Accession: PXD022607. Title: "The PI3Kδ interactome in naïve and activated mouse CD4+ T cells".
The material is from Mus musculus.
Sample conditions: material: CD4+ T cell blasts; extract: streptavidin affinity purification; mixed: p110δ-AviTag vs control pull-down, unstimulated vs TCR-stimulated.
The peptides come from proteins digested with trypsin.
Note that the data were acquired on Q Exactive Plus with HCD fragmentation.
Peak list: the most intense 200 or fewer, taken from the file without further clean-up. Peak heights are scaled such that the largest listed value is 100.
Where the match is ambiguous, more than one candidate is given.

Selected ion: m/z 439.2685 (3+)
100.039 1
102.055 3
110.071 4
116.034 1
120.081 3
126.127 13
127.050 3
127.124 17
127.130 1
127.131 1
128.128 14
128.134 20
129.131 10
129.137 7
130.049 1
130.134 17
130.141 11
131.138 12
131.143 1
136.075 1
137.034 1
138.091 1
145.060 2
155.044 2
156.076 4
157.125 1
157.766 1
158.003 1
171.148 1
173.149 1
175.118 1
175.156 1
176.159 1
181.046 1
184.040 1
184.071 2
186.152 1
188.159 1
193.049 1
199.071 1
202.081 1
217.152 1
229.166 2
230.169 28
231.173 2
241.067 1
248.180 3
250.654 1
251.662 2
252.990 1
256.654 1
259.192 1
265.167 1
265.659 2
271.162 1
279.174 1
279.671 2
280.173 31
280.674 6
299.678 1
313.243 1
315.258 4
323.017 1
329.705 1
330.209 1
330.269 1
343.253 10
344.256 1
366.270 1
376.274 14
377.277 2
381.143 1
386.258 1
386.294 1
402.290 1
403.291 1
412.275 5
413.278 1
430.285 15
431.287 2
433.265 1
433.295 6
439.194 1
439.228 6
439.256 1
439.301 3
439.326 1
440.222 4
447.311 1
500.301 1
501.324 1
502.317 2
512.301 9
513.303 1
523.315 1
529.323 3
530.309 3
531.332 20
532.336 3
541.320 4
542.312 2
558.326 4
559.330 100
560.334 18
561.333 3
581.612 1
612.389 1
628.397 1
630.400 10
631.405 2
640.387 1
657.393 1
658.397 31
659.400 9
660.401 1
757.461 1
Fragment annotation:
  376.274 y1 +K[TMT6plex]
  433.295 y2 +G
  217.152 y2^2
  502.317 y3 +S[Dehydrated]
  251.662 y3^2
  280.173 y4^2 +G
  329.705 y5^2 +V
  343.253 b1 +[TMT6plex]-L
  430.285 b2 +S
  559.330 b3 +E
  658.397 b4 +V
  757.461 b5 +V
  542.312 y4-NH3
  412.275 b2-H2O
  541.320 b3-H2O
  640.387 b4-H2O
  315.258 a1
  402.290 a2
  531.332 a3
  630.400 a4
  433.265 precursor-H2O^3
  127.050 GS[Dehydrated] internal
  184.071 GS[Dehydrated]G internal
  102.055 E immonium
  230.169 whole tag
  126.127 reporter
  127.124 reporter
  127.130 reporter
  127.131 reporter
  128.128 reporter
  128.134 reporter
  129.131 reporter
  129.137 reporter
  130.134 reporter
  130.141 reporter
  131.138 reporter
  131.143 reporter
  231.173 whole tag M+1
  280.674 y4^2 M+1
  330.209 y5^2 M+1
  344.256 b1 M+1
  377.277 y1 M+1
  403.291 a2 M+1
  413.278 b2-H2O M+1
  431.287 b2 M+1
  532.336 a3 M+1
  560.334 b3 M+1
  561.333 b3 M+2
  631.405 a4 M+1
  659.400 b4 M+1
  660.401 b4 M+2
Top candidate: [TMT6plex]-LSEVVGS[Dehydrated]GK[TMT6plex]
Certainty: 0.90
PTMs: a TMT 6/10/11-plex tag on the N-terminus, dehydration on S7 and a TMT 6/10/11-plex tag on K9
Monoisotopic mass: 1314.7913 Da
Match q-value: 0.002
Species: Mus musculus
Order taken from the database: none